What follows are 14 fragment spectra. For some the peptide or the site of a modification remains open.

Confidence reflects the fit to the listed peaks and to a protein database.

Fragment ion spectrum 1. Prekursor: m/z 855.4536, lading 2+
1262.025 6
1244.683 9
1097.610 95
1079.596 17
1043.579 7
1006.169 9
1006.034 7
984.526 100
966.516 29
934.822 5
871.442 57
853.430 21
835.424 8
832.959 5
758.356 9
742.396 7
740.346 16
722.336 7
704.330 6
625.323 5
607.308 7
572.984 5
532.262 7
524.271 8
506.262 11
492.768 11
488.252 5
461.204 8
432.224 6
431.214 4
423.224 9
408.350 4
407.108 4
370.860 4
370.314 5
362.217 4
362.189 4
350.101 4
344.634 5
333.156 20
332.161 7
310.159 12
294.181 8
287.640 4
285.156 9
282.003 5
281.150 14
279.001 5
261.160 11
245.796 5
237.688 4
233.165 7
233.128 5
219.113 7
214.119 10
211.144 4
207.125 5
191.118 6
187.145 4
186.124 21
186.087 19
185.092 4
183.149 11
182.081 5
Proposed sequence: EPLTTTDLILFANVY
Estimated confidence: 0.99
Modifications: none
Fragment ions: 182.081 -> y1, 281.150 -> y2, 758.356 -> b7, 871.442 -> b8, 984.526 -> b9, 1097.610 -> b10, 1244.683 -> b11, 423.224 -> b4-H2O, 524.271 -> b5-H2O, 625.323 -> b6-H2O, 740.346 -> b7-H2O, 853.430 -> b8-H2O, 966.516 -> b9-H2O, 1079.596 -> b10-H2O, 183.149 -> int(PL-CO), 186.087 -> int(AN), 186.124 -> int(NV-CO), 191.118 -> int(FA-CO), 211.144 -> int(PL), 214.119 -> int(NV), 219.113 -> int(FA), 233.165 -> int(LF-CO), 261.160 -> int(LF), 285.156 -> int(ANV), 333.156 -> int(FAN), 431.214 -> int(TTDL), 432.224 -> int(FANV)

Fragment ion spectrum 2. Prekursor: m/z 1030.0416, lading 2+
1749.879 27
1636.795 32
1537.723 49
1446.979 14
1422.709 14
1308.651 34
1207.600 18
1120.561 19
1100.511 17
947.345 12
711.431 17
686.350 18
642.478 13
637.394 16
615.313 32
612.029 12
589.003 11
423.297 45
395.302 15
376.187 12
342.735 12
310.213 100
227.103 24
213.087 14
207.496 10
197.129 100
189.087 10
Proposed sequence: PVILVDNTSSAYIAGFYTK
Estimated confidence: 0.99
Modifications: none
Fragment ions: 615.313 -> y5, 686.350 -> y6, 1120.561 -> y10, 1207.600 -> y11, 1308.651 -> y12, 1422.709 -> y13, 1537.723 -> y14, 1636.795 -> y15, 1749.879 -> y16, 197.129 -> b2, 310.213 -> b3, 423.297 -> b4, 637.394 -> b6, 395.302 -> a4, 189.087 -> int(TS)

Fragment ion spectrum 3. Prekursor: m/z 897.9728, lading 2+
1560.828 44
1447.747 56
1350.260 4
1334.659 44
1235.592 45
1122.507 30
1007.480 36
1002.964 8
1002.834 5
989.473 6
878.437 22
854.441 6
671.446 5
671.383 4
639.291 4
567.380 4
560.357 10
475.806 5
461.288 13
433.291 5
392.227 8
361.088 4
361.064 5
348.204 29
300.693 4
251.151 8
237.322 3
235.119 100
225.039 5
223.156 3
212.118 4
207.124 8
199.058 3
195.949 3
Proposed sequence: PHLLVLDEPTNYLDR
Estimated confidence: 0.85
Could also be: PHLIVLDEPTNYLDR (prob. 0.10)
The sequence fits with Ile and with Leu.
Modifications: none
Fragment ions (top candidate): 878.437 -> y7, 1007.480 -> y8, 1122.507 -> y9, 1235.592 -> y10, 1334.659 -> y11, 1447.747 -> y12, 1560.828 -> y13, 235.119 -> b2, 348.204 -> b3, 461.288 -> b4, 560.357 -> b5, 989.473 -> y8-H2O, 207.124 -> a2, 433.291 -> a4, 223.156 -> int(HL-CO), 251.151 -> int(HL)

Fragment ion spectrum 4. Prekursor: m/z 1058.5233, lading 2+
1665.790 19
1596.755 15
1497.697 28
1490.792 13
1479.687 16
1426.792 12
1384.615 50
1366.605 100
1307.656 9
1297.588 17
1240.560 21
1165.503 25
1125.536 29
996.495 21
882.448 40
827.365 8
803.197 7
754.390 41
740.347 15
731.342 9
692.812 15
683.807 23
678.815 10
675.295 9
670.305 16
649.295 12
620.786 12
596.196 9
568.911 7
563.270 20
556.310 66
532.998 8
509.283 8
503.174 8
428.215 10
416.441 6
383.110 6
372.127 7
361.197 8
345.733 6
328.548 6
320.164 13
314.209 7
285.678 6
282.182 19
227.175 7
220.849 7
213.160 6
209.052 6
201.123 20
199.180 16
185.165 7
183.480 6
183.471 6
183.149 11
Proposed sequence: WPGATQIQNEDGSLVSLIGM
Estimated confidence: 0.55
Could also be: PWGATQIQNEDGSLVSLIGM (prob. 0.45)
The peaks leave doubt about the order of one residue pair.
Fragment ions (top candidate): 320.164 -> y3, 754.390 -> b7, 882.448 -> b8, 996.495 -> b9, 1125.536 -> b10, 1240.560 -> b11, 1297.588 -> b12, 1384.615 -> b13, 1497.697 -> b14, 1596.755 -> b15, 1366.605 -> b13-H2O, 1479.687 -> b14-H2O, 1665.790 -> b16-H2O, 185.165 -> int(LV-CO), 199.180 -> int(LI-CO), 201.123 -> int(SL), 213.160 -> int(LV), 227.175 -> int(LI), 314.209 -> int(SLI)

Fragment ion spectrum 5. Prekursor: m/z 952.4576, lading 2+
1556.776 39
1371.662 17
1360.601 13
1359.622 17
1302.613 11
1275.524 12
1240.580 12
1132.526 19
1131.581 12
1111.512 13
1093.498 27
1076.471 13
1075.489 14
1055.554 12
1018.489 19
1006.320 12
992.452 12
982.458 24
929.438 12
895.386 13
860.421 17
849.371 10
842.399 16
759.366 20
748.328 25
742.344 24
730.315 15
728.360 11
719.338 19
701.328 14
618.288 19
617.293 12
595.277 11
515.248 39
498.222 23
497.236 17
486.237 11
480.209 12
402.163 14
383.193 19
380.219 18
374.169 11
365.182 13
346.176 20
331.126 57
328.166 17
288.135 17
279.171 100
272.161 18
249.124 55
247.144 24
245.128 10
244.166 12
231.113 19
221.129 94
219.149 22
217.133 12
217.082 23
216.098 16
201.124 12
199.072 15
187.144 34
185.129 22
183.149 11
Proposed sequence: ALSENPFTSANTSGFTFL
Estimated confidence: 0.99
Modifications: none
Fragment ions: 279.171 -> y2, 380.219 -> y3, 185.129 -> b2, 272.161 -> b3, 515.248 -> b5, 759.366 -> b7, 860.421 -> b8, 1018.489 -> b10, 1132.526 -> b11, 1371.662 -> y13-H2O, 383.193 -> b4-H2O, 497.236 -> b5-H2O, 498.222 -> b5-NH3, 595.277 -> b6-NH3, 742.344 -> b7-NH3, 842.399 -> b8-H2O, 929.438 -> b9-H2O, 1359.622 -> b14-H2O, 1360.601 -> b14-NH3, 244.166 -> a3, 328.166 -> int(PFT-H2O), 331.126 -> int(SEN), 346.176 -> int(PFT), 374.169 -> int(TSAN), 618.288 -> int(PFTSAN)

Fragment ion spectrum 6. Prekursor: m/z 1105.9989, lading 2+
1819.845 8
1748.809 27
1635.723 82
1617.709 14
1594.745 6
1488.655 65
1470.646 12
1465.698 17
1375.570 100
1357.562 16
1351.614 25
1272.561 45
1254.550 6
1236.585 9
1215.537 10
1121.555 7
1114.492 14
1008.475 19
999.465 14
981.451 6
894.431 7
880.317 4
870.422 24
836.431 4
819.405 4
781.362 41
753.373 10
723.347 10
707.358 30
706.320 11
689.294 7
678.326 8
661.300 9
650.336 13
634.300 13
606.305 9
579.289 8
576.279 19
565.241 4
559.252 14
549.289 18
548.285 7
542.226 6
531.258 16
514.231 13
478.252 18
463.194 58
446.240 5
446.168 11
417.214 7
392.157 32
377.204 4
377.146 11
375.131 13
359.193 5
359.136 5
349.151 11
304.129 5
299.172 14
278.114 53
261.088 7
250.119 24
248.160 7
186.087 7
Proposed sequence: DVTGDQEIDDINISDEFQR picked at isotope +2
Estimated confidence: 0.90
Modifications: none
Fragment ions: 579.289 -> y4, 894.431 -> y7, 1008.475 -> y8, 1121.555 -> y9, 1236.585 -> y10, 1351.614 -> y11

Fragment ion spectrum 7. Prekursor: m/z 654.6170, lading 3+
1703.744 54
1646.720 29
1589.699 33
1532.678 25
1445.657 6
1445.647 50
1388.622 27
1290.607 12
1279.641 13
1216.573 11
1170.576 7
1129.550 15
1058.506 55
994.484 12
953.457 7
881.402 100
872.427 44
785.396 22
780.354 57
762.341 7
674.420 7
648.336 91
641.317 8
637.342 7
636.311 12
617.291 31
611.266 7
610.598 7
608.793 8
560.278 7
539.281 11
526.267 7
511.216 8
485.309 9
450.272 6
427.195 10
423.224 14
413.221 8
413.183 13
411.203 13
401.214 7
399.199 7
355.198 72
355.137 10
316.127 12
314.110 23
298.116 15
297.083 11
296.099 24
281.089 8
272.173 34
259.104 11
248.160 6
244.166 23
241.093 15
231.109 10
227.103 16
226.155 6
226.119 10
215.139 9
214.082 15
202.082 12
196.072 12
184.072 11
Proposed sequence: GGSGGGGSISGGGYGSGGGSGGRYG
Estimated confidence: 0.50
Could also be: another sequence or form (prob. 0.50)
Fragment ions: 1445.647 -> y17, 1532.678 -> y18, 1589.699 -> y19, 1646.720 -> y20, 1703.744 -> y21, 202.082 -> b3, 259.104 -> b4, 316.127 -> b5, 184.072 -> b3-H2O, 241.093 -> b4-H2O, 298.116 -> b5-H2O, 355.137 -> b6-H2O, 231.109 -> a4

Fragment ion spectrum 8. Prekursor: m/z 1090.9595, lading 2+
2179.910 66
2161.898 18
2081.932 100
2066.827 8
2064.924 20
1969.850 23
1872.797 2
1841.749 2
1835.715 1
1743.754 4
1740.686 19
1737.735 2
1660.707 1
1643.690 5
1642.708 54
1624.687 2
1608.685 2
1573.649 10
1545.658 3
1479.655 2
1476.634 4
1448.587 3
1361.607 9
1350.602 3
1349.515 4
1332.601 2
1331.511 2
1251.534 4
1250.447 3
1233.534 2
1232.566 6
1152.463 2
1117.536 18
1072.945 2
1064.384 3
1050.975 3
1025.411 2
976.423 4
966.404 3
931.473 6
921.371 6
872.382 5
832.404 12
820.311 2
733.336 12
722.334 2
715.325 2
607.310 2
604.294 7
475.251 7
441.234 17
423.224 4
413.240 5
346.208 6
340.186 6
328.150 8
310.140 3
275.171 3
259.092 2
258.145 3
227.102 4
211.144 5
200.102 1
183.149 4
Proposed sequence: LPETPS[Phospho]DEDGEVVEEEAQK
Estimated confidence: 0.99
Modifications: phosphorylation on S6
Fragment ions: 275.171 -> y2, 346.208 -> y3, 475.251 -> y4, 604.294 -> y5, 733.336 -> y6, 832.404 -> y7, 931.473 -> y8, 1117.536 -> y10, 1232.566 -> y11, 1361.607 -> y12, 1476.634 -> y13, 1740.686 -> y15, 921.371 -> y16^2, 211.144 -> b2, 340.186 -> b3, 441.234 -> b4, 820.311 -> b7, 1064.384 -> b9, 1250.447 -> b11, 1349.515 -> b12, 1448.587 -> b13, 1835.715 -> b16, 258.145 -> y2-NH3, 715.325 -> y6-H2O, 1545.658 -> y14-H3PO4, 1642.708 -> y15-H3PO4, 1743.754 -> y16-H3PO4, 872.382 -> y16-H3PO4^2, 1872.797 -> y17-H3PO4, 1969.850 -> y18-H3PO4, 1025.411 -> y18-H2O^2, 423.224 -> b4-H2O, 607.310 -> b6-H3PO4, 722.334 -> b7-H3PO4, 966.404 -> b9-H3PO4, 1152.463 -> b11-H3PO4, 1251.534 -> b12-H3PO4, 1331.511 -> b12-H2O, 1350.602 -> b13-H3PO4, 1479.655 -> b14-H3PO4, 1608.685 -> b15-H3PO4, 1737.735 -> b16-H3PO4, 183.149 -> a2, 413.240 -> a4, 200.102 -> int(AQ), 227.102 -> int(PE), 259.092 -> int(EE), 310.140 -> int(PET-H2O), 328.150 -> int(PET)

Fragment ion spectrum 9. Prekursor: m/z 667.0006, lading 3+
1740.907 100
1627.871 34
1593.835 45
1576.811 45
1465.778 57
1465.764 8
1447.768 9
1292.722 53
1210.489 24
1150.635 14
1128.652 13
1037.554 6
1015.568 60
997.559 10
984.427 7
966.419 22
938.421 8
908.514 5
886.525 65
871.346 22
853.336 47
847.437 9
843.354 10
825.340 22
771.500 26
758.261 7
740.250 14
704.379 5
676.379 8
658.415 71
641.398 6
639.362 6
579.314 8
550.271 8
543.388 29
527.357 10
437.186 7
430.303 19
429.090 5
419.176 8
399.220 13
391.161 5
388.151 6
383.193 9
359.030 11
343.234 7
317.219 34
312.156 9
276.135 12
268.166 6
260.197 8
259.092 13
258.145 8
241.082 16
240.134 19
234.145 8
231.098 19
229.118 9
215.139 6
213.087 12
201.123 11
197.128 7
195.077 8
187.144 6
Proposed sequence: EEFQDSILEDLDLLGIK, carrying a sodium ion in place of a proton (+21.982 Da) at an undetermined site
Estimated confidence: 0.90
Fragment ions: 260.197 -> y2, 317.219 -> y3, 430.303 -> y4, 543.388 -> y5, 658.415 -> y6, 771.500 -> y7, 886.525 -> y8, 1015.568 -> y9, 1128.652 -> y10, 1465.778 -> y13, 1593.835 -> y14, 1740.907 -> y15, 259.092 -> b2, 758.261 -> b6, 871.346 -> b7, 984.427 -> b8, 997.559 -> y9-H2O, 1447.768 -> y13-H2O, 1576.811 -> y14-NH3, 241.082 -> b2-H2O, 388.151 -> b3-H2O, 740.250 -> b6-H2O, 853.336 -> b7-H2O, 966.419 -> b8-H2O, 1210.489 -> b10-H2O, 231.098 -> a2, 843.354 -> a7, 201.123 -> int(SI), 229.118 -> int(DL), 276.135 -> int(FQ)

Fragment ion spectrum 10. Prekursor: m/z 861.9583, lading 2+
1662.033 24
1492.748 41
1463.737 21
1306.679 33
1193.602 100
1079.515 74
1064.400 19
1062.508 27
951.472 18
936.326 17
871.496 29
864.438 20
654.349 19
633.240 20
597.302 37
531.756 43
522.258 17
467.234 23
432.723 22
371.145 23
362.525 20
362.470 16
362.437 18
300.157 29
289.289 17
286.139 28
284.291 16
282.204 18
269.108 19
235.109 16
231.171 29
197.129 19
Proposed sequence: MHTVAPNLSELIGEVI
Estimated confidence: 0.90
Modifications: none
Fragment ions: 231.171 -> y2, 269.108 -> b2, 864.438 -> b8, 432.723 -> b8^2, 951.472 -> b9, 1193.602 -> b11, 597.302 -> b11^2, 1306.679 -> b12, 1492.748 -> b14, 467.234 -> b9-H2O^2, 1062.508 -> b10-H2O, 531.756 -> b10-H2O^2, 286.139 -> int(GEV), 300.157 -> int(IGE), 654.349 -> int(PNLSEL)

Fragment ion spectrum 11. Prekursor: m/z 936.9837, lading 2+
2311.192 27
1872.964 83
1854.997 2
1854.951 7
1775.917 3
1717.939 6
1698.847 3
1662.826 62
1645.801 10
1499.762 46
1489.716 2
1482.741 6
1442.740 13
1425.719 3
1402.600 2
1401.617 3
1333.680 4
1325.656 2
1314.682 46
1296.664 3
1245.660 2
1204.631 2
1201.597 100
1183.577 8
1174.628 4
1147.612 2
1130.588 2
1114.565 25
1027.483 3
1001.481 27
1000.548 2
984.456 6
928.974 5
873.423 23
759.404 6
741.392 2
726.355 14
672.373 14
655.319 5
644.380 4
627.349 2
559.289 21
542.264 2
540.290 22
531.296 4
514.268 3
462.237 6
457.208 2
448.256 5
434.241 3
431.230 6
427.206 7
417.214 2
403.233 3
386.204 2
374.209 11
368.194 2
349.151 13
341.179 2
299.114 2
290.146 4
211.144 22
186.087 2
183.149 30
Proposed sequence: PIYGQISLQFADLHDR
Estimated confidence: 0.99
Modifications: none
Fragment ions: 290.146 -> y2, 427.206 -> y3, 540.290 -> y4, 655.319 -> y5, 726.355 -> y6, 873.423 -> y7, 1001.481 -> y8, 1114.565 -> y9, 1201.597 -> y10, 1314.682 -> y11, 1442.740 -> y12, 1499.762 -> y13, 1662.826 -> y14, 1775.917 -> y15, 211.144 -> b2, 374.209 -> b3, 431.230 -> b4, 559.289 -> b5, 672.373 -> b6, 759.404 -> b7, 1000.548 -> b9, 1147.612 -> b10, 1333.680 -> b12, 1698.847 -> b15, 984.456 -> y8-NH3, 1183.577 -> y10-H2O, 1296.664 -> y11-H2O, 1425.719 -> y12-NH3, 1482.741 -> y13-NH3, 1645.801 -> y14-NH3, 542.264 -> b5-NH3, 741.392 -> b7-H2O, 1130.588 -> b10-NH3, 183.149 -> a2, 403.233 -> a4, 531.296 -> a5, 644.380 -> a6, 1872.964 -> precursor, 186.087 -> int(GQ), 349.151 -> int(YGQ), 386.204 -> int(GQIS), 462.237 -> int(IYGQ)

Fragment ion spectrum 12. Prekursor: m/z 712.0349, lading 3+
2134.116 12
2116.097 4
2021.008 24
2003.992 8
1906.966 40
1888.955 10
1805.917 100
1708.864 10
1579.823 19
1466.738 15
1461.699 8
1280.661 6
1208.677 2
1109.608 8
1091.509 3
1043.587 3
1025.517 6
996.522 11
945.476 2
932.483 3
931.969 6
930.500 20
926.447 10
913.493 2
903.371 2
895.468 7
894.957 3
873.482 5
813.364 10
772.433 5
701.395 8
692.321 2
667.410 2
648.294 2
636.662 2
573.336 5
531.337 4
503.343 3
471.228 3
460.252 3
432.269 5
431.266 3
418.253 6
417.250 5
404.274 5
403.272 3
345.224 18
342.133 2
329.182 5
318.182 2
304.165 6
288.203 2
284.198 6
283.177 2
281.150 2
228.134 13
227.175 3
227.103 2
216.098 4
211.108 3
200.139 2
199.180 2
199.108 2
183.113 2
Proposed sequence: not identified

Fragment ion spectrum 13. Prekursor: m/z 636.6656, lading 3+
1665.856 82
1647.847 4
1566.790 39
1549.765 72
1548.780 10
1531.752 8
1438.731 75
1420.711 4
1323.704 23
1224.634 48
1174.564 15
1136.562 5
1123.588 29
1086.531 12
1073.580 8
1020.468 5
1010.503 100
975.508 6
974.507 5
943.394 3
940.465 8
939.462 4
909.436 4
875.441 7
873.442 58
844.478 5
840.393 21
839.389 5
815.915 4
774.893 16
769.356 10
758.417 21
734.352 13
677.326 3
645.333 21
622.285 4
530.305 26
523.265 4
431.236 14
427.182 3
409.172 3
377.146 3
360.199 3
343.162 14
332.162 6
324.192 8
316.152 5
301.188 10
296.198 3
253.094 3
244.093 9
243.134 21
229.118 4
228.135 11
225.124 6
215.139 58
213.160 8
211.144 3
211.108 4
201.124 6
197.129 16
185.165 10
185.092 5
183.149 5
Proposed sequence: EIVQDVTLHDLDVANAR
Estimated confidence: 0.99
Modifications: none
Fragment ions: 360.199 -> y3, 431.236 -> y4, 530.305 -> y5, 645.333 -> y6, 758.417 -> y7, 873.442 -> y8, 1010.503 -> y9, 1123.588 -> y10, 1224.634 -> y11, 1323.704 -> y12, 1438.731 -> y13, 1566.790 -> y14, 1665.856 -> y15, 243.134 -> b2, 1548.780 -> b14, 774.893 -> b14^2, 1420.711 -> y13-H2O, 1549.765 -> y14-NH3, 1647.847 -> y15-H2O, 225.124 -> b2-H2O, 324.192 -> b3-H2O, 215.139 -> a2, 185.165 -> int(IV-CO), 201.124 -> int(VT), 213.160 -> int(IV), 228.135 -> int(VQ), 229.118 -> int(DL), 244.093 -> int(QD), 253.094 -> int(HD), 316.152 -> int(DVT), 343.162 -> int(VQD)

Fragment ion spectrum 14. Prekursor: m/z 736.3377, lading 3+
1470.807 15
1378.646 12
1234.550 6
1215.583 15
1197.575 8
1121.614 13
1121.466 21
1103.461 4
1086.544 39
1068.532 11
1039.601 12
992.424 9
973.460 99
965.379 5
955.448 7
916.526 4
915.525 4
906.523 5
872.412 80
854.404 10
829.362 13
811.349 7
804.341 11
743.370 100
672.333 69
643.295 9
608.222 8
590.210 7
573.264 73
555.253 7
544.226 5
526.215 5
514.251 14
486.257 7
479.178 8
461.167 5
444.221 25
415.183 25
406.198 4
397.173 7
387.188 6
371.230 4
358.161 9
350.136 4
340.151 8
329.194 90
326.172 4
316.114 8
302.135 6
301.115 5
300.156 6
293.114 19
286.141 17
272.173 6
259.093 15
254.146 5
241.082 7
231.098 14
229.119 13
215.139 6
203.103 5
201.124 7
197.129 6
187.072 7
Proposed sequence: GVEEVEGEYELTEAVEDGPR
Estimated confidence: 0.99
Modifications: none
Fragment ions: 272.173 -> y2, 329.194 -> y3, 444.221 -> y4, 573.264 -> y5, 672.333 -> y6, 743.370 -> y7, 872.412 -> y8, 973.460 -> y9, 1086.544 -> y10, 1215.583 -> y11, 1378.646 -> y12, 286.141 -> b3, 415.183 -> b4, 514.251 -> b5, 643.295 -> b6, 829.362 -> b8, 992.424 -> b9, 1121.466 -> b10, 1234.550 -> b11, 555.253 -> y5-H2O, 854.404 -> y8-H2O, 955.448 -> y9-H2O, 1068.532 -> y10-H2O, 1197.575 -> y11-H2O, 397.173 -> b4-H2O, 811.349 -> b8-H2O, 1103.461 -> b10-H2O, 387.188 -> a4, 486.257 -> a5, 187.072 -> int(EG), 197.129 -> int(LT-H2O), 201.124 -> int(VE-CO), 203.103 -> int(TE-CO), 215.139 -> int(LT), 229.119 -> int(VE), 231.098 -> int(TE), 241.082 -> int(EE-H2O), 259.093 -> int(EE), 293.114 -> int(EY), 300.156 -> int(EAV), 302.135 -> int(TEA), 316.114 -> int(EGE), 340.151 -> int(VEE-H2O), 350.136 -> int(GEY), 358.161 -> int(VEE), 406.198 -> int(YEL), 479.178 -> int(EGEY)

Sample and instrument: Organism of origin: Saccharomyces cerevisiae. The protease here was trypsin. Note that the instrument was Orbitrap Fusion Lumos. Fragments with a clear isotope pattern were recalculated as singly charged ions.